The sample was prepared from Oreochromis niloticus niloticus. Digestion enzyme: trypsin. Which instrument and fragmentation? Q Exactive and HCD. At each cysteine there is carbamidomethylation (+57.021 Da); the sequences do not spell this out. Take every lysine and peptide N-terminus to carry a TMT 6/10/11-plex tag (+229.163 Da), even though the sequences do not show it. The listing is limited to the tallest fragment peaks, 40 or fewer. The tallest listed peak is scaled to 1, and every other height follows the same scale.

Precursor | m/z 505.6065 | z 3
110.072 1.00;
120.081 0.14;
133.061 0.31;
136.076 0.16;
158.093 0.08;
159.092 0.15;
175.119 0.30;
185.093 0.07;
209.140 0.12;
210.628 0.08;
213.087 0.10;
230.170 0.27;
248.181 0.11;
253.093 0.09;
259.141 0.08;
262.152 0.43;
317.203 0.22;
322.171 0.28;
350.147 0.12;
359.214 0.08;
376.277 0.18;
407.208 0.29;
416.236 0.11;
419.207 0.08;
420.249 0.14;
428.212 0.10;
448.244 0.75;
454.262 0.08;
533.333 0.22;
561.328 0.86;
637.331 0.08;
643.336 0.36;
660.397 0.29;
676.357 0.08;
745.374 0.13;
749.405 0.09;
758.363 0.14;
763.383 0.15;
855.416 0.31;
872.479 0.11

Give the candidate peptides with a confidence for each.
1. SMLVPDHVMTR (confident)

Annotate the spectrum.
immonium H	110.07
y1-NH3	158.09
y1	175.12
internal-PD-CO	185.09
internal-PD	213.09
whole tag	230.17
internal-DH	253.09
y2-NH3	259.14
b1	317.20
y5 2+	322.17
internal-PDH	350.15
y3	407.21
y7-H2O 2+	419.21
a2	420.25
y7 2+	428.21
b2	448.24
a3	533.33
b3	561.33
y5	643.34
b4	660.40
y6	758.36
y7	855.42
b6	872.48

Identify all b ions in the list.
b1, b2, b3, b4 and b6.

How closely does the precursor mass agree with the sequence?
The theoretical m/z is 505.6055, which gives an error of +1.9 ppm.

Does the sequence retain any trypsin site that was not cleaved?
None were missed.

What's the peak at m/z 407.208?
The ion y3 gives the peak at m/z 407.208; it corresponds to the last 3 residues (MTR), charge 1+.